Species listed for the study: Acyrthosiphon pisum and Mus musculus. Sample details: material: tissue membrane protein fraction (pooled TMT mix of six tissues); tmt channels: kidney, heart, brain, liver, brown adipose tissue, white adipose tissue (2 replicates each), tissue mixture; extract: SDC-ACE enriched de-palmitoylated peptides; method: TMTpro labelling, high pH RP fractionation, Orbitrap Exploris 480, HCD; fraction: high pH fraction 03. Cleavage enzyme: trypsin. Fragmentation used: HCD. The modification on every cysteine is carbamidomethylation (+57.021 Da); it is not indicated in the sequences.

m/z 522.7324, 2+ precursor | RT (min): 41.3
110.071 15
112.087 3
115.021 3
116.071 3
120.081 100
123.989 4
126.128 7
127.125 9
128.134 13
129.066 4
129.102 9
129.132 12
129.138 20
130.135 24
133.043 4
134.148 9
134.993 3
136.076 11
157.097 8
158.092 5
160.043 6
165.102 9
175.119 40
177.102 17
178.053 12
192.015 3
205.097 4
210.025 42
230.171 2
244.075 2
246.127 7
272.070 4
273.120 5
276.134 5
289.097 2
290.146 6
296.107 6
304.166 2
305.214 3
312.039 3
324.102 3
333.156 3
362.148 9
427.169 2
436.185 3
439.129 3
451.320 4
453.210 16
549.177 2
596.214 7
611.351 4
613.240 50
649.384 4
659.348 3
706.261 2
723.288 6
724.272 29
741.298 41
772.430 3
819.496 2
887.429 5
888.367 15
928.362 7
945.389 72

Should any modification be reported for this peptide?
None to report.

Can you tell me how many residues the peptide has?
Residues: 8.

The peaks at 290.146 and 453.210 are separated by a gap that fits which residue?
The residue mass of tyrosine (Y) is 163.063, which matches the gap of 163.064.

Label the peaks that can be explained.
175.12 is y1 +R; 290.15 is y2 +D; 453.21 is y3 +Y; 613.24 is y4 +C; 741.30 is y5 +Q; 888.37 is y6 +F; 945.39 is y7 +G; 157.10 is b2 +VG; 304.17 is b3 +F; 158.09 is y1-NH3; 273.12 is y2-NH3; 436.19 is y3-NH3; 596.21 is y4-NH3; 723.29 is y5-H2O; 724.27 is y5-NH3; 362.15 is y5-H2O(2+); 928.36 is y7-NH3; 129.10 is a2; 177.10 is int(GF-CO); 205.10 is int(GF); 276.13 is int(FQ); 289.10 is int(QC); 296.11 is int(CY-CO); 324.10 is int(CY); 333.16 is int(GFQ); 439.13 is int(CYD); 112.09 is imm. R-NH3; 120.08 is imm. F; 133.04 is imm. C(cam); 136.08 is imm. Y

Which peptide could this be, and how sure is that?
VGFQCYDR
Estimated probability: 99%
Alternative assignments: -